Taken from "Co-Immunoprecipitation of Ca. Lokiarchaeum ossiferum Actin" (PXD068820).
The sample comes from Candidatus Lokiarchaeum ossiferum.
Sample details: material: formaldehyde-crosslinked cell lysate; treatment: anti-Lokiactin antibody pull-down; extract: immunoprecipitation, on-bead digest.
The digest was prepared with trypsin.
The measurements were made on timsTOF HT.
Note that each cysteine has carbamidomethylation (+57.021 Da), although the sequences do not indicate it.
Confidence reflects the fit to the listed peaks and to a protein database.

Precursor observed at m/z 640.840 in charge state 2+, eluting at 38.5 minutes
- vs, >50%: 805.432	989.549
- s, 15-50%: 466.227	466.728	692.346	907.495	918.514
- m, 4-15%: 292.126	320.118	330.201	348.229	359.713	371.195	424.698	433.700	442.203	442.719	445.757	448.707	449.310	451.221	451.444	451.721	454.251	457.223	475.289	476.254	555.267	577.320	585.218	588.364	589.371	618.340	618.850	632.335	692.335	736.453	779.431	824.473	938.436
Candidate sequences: {"YQAILDTVTEK": "99%"}
Bond coverage: 5 of 10; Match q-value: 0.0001; Protein match: Gelsolin-like domain-containing protein (NEF87_003151, A0ABY6HTX3); Organism: Candidatus Lokiarchaeum; Order not fixed by the main ion series: Y1-Q2, T7-K11
Annotation: {"577.320": "y5", "692.346": "y6", "805.432": "y7", "918.514": "y8", "989.549": "y9", "292.126": "b2", "476.254": "b4", "632.335": "parent-NH3(2+)"}